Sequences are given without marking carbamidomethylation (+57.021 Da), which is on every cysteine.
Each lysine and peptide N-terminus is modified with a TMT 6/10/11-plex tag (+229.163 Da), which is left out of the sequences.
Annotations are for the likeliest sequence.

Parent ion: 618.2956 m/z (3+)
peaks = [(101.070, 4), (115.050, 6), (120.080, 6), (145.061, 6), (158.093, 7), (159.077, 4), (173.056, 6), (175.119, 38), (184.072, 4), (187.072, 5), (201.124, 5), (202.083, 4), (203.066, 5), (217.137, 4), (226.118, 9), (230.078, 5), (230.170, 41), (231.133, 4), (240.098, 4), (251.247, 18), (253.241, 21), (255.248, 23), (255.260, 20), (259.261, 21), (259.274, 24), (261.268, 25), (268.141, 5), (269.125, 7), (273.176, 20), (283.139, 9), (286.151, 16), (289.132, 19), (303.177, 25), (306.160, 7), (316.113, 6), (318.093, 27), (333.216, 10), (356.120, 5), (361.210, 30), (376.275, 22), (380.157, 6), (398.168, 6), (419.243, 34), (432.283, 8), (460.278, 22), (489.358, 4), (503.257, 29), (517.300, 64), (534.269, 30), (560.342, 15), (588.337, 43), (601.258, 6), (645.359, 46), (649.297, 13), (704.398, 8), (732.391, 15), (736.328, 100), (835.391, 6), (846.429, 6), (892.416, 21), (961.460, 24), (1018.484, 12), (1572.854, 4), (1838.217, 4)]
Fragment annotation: y1 = 175.12, y2 = 306.16, y3 = 419.24, y4 = 534.27, y5 = 649.30, y6 = 736.33, y7 = 835.39, y8 = 892.42, b1 = 361.21, b2 = 460.28, b3 = 517.30, b4 = 588.34, b5 = 645.36, b6 = 732.39, b8 = 846.43, b9 = 961.46, b10 = 1018.48, y1-NH3 = 158.09, y2-NH3 = 289.13, a1 = 333.22, a2 = 432.28, a4 = 560.34, a6 = 704.40, internal GG = 115.05, internal GS = 145.06, internal GD = 173.06, internal GSG-H2O = 184.07, internal GSG = 202.08, internal SD = 203.07, internal GGD = 230.08, internal SDD = 318.09, cleaved tag = 230.17
Peptide: MVGAGSGGDGVSDDIMR
Match confidence: 99%
Formula: C71[13C]4H126N21[15N]O28S2; Calculated monoisotopic mass: 1851.8658 Da; Share of listed intensity explained: 65%; Bonds covered: 15 of 16; Organism: Mytilus galloprovincialis; Precursor neutral mass: 1851.865 Da; Stretches of unproven order: none

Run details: The sample under study is from Mytilus galloprovincialis. Conditions of this sample: material: oocytes; multiplexed conditions: seawater control, DMSO 1.5 M, ethylene glycol 1.5 M, each cryoprotectant with flash freezing or monitored slow freezing; fraction: 3. The proteins underwent trypsin digestion. The peptides were measured on LTQ Orbitrap Elite.